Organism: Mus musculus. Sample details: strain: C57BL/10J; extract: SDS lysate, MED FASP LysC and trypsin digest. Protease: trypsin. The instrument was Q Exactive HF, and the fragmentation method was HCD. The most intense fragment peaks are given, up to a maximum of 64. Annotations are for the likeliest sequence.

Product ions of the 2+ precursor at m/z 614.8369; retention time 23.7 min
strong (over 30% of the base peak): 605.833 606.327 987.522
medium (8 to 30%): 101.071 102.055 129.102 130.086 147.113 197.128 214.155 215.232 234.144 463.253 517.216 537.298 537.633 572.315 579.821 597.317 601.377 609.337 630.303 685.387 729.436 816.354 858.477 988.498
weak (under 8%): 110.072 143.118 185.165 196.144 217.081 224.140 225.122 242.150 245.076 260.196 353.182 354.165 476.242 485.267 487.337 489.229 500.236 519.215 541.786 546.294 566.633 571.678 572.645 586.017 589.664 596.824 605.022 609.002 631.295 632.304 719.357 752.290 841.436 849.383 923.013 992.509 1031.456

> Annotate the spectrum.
{"147.113": "y1", "260.196": "y2", "487.337": "y4", "601.377": "y5", "729.436": "y6", "858.477": "y7", "987.522": "y8", "242.150": "b2", "500.236": "b4", "541.786": "b9 2+", "129.102": "y1-H2O", "130.086": "y1-NH3", "224.140": "b2-H2O", "225.122": "b2-NH3", "353.182": "b3-H2O", "354.165": "b3-NH3", "101.071": "a1", "214.155": "a2", "605.833": "precursor-H2O 2+", "606.327": "precursor-NH3 2+", "102.055": "immonium E"}

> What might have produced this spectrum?
QLEEQNARLK (very strong, 99%)
Likely interfering peptide: RCQEIQNGSESEVSASQRTQSK/4 at m/z 613.79, with y2 234.144, y4 463.253, b4 517.216, b5 630.303, y9 992.509